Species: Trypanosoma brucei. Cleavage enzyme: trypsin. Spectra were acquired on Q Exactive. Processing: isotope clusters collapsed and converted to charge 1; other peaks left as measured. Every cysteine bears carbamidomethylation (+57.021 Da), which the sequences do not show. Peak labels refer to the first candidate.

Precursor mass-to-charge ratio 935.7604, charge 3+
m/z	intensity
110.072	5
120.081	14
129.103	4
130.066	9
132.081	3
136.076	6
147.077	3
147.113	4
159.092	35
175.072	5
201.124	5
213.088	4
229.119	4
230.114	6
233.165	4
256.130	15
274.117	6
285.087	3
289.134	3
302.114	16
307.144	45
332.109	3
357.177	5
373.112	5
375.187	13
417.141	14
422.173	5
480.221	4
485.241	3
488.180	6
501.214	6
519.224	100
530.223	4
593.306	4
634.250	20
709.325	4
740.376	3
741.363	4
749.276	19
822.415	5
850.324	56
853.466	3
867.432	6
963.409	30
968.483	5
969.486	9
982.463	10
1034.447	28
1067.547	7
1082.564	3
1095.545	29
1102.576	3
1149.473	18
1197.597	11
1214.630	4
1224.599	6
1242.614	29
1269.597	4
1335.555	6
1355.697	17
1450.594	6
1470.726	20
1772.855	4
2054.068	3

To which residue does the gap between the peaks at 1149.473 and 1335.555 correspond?
The gap is 186.082, which matches tryptophan (W), residue mass 186.079.

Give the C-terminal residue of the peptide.
Lysine, i.e. K.

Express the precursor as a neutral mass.
A neutral mass of 2804.259 Da follows from (m/z − 1.00728) × 3.

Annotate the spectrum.
* 147.113 = y1
* 307.144 = y2
* 422.173 = y3
* 519.224 = y4
* 634.250 = y5
* 749.276 = y6
* 850.324 = y7
* 963.409 = y8
* 1034.447 = y9
* 1149.473 = y10
* 1335.555 = y11
* 1450.594 = y12
* 175.072 = b2
* 375.187 = b4
* 867.432 = b9
* 982.463 = b10
* 1095.545 = b11
* 1242.614 = b12
* 1355.697 = b13
* 1470.726 = b14
* 129.103 = y1-H2O
* 289.134 = y2-H2O
* 501.214 = y4-H2O
* 256.130 = b3-H2O
* 357.177 = b4-H2O
* 485.241 = b5-H2O
* 1224.599 = b12-H2O
* 147.077 = a2
* 1067.547 = a11
* 201.124 = internal VT
* 213.088 = internal DP
* 229.119 = internal DL
* 230.114 = internal TQ
* 274.117 = internal DW-CO
* 302.114 = internal DW
* 332.109 = internal TDD
* 417.141 = internal DWD
* 488.180 = internal DWDA
* 530.223 = internal IDWD
* 110.072 = imm(H)
* 120.081 = imm(F)
* 159.092 = imm(W)

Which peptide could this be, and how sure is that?
SSVTQGGLHDLFIDWDALTDDPDCK
Confidence: firm, 99%
Alternative assignments: -

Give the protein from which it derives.
Diacylglycerol kinase (Tb08.5H5.570, Q57UI6), residues 278 to 302.

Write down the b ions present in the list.
b2, b4, b9, b10, b11, b12, b13 and b14.